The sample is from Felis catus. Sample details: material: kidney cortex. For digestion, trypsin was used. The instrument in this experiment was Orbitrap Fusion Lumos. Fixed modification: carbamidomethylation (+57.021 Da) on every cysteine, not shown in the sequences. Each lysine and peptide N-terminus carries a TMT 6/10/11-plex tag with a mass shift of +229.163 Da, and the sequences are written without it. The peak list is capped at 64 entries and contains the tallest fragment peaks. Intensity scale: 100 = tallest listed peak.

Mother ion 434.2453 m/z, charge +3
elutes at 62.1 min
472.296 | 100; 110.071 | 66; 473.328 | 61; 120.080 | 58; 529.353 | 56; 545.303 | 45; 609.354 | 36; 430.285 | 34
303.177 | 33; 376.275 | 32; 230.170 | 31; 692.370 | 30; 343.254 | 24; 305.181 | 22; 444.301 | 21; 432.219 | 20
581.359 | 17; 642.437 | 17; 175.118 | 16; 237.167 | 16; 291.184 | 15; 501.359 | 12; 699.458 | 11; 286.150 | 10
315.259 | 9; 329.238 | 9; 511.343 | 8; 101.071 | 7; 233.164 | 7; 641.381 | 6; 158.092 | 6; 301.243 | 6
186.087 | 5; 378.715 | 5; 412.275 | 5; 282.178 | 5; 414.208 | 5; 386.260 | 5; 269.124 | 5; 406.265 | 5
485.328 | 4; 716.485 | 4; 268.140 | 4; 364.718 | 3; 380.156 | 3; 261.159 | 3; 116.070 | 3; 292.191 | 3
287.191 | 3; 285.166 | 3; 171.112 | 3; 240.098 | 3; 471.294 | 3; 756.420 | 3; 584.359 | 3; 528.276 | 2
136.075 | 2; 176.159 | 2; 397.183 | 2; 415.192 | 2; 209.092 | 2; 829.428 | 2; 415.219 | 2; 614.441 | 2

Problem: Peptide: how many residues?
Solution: 8 residues in total.

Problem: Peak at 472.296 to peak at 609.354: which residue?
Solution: For a gap of 137.058, the match is histidine (H), with residue mass 137.059.

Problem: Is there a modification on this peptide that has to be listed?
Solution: None.

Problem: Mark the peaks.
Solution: Q immonium = 101.071 | H immonium = 110.071 | F immonium = 120.080 | y1-NH3 = 158.092 | y1 = 175.118 | cleaved tag = 230.170 | int FL-CO = 233.164 | int FL = 261.159 | y2-H2O = 285.166 | y2-NH3 = 286.150 | y2 = 303.177 | b3^2 = 305.181 | a1 = 315.259 | b1 = 343.254 | b4^2 = 378.715 | y3-H2O = 414.208 | y3-NH3 = 415.192 | y6^2 = 415.219 | y3 = 432.219 | a2 = 444.301 | b2 = 472.296 | y4-NH3 = 528.276 | y4 = 545.303 | a3 = 581.359 | b3 = 609.354 | y5 = 692.370 | b4 = 756.420 | y6 = 829.428

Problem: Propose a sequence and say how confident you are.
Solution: LEHFLEQR, probability 99%

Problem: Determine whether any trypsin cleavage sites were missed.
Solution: It has none.